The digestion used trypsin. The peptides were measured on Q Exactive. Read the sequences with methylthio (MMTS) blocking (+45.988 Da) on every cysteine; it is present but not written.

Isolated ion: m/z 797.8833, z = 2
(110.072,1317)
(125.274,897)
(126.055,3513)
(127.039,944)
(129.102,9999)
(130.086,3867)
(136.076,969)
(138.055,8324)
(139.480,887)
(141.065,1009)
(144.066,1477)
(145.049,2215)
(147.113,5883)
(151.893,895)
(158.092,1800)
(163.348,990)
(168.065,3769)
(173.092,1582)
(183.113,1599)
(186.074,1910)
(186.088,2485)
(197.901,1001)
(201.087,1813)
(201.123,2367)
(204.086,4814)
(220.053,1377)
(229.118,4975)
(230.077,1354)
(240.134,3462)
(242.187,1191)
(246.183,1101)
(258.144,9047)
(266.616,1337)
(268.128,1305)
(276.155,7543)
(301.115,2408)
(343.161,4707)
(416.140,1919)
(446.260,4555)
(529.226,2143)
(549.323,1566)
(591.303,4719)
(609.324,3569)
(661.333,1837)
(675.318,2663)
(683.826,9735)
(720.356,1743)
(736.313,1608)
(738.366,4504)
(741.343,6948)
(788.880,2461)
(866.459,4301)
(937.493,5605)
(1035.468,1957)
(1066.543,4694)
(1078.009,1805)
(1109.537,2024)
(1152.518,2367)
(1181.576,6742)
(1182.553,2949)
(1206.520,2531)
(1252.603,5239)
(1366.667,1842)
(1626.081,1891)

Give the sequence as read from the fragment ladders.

The precursor at m/z 797.8833 with charge 2+ has a neutral mass of 1593.752 Da.

y ladder as read from the C-terminus, with water plus a proton (19.018) as the base:
y1 147.113: +128.095 = K
y2 276.155: +129.042 = E
y4 446.260: +170.105 = maybe A + V, or G + L/I; order not shown
y5 609.324: +163.064 = Y
y6 738.366: +129.042 = E
y7 866.459: +128.093 = K
y8 937.493: +71.034 = A
y9 1066.543: +129.050 = E
y10 1181.576: +115.033 = D
y11 1252.603: +71.027 = A
Last y ion to whole peptide (MH+): 342.16 = residues not identified by this step

b ions, from the N-terminus, starting at a proton (1.007):
b2 229.118: +228.111 = maybe D + L/I, or E + V, or M + P; order not shown
b3 343.161: +114.043 = N
b? 529.226: +186.065 = maybe W, or A + D, or E + G; order not shown
b? 1206.520: +677.294 = residues not identified by this step
MH+ - H2O - last b ion: 370.23 = residues not identified by this step

From b 1206.520, y 446.260 and the neutral mass: 57.01 = G
From b 1206.520, y 276.155 and the neutral mass: 113.09 = L/I

Together the steps give <gap 228.111>NADEAKEYGLEK, with each open stretch written as its mass. Each L may be isoleucine.

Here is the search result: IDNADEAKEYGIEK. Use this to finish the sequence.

228.111 = ID (calculated 228.111)
Whole peptide: calculated 1593.752 Da, measured 1593.752.

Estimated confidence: 0.99
What each peak is:
- y1-H2O, 129.10
- y1-NH3, 130.09
- Imm-Y, 136.08
- y1, 147.11
- int. NA-CO, 158.09
- int. EA-CO, 173.09
- int. NA, 186.09
- int. EA, 201.09
- a2, 201.12
- b2, 229.12
- int. DN, 230.08
- y2-H2O, 258.14
- y2, 276.16
- int. DNA, 301.12
- b3, 343.16
- int. DNAD, 416.14
- y4, 446.26
- b5, 529.23
- y5, 609.32
- y12-NH3²⁺, 675.32
- y12²⁺, 683.83
- y6-H2O, 720.36
- y6, 738.37
- y13²⁺, 741.34
- p-H2O²⁺, 788.88
- y7, 866.46
- y8, 937.49
- y9, 1066.54
- y10, 1181.58
- b11, 1206.52
- y11, 1252.60